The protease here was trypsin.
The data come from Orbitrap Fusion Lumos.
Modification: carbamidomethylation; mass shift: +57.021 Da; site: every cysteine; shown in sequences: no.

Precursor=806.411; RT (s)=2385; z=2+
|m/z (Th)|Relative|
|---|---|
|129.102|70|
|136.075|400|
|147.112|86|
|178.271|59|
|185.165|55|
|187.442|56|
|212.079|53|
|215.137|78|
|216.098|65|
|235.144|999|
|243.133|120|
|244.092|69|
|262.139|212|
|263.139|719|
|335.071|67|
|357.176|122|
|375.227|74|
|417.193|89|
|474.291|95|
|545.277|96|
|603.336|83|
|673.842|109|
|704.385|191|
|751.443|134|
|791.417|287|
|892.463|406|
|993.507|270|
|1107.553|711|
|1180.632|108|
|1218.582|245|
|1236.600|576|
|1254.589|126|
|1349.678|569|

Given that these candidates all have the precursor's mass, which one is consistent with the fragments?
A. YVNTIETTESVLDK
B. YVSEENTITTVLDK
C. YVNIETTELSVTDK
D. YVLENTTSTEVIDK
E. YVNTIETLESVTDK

Answer: D
Ion types: b and y; matched: 8 for A, 6 for B, 7 for C, 13 for D and 6 for E.

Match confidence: very strong
Labelled peaks: y1 (147.112); y2 (262.139); y3 (375.227); y4 (474.291); y5 (603.336); y6 (704.385); y7 (791.417); y8 (892.463); y9 (993.507); y10 (1107.553); y11 (1236.600); y12 (1349.678); b2 (263.139); y1-18 (129.102); y10-18^2 (545.277); y11-18 (1218.582); a2 (235.144); LE-28 internal (215.137); NT internal (216.098); LE internal (243.133); EN internal (244.092); LEN internal (357.176); Imm-Y (136.075)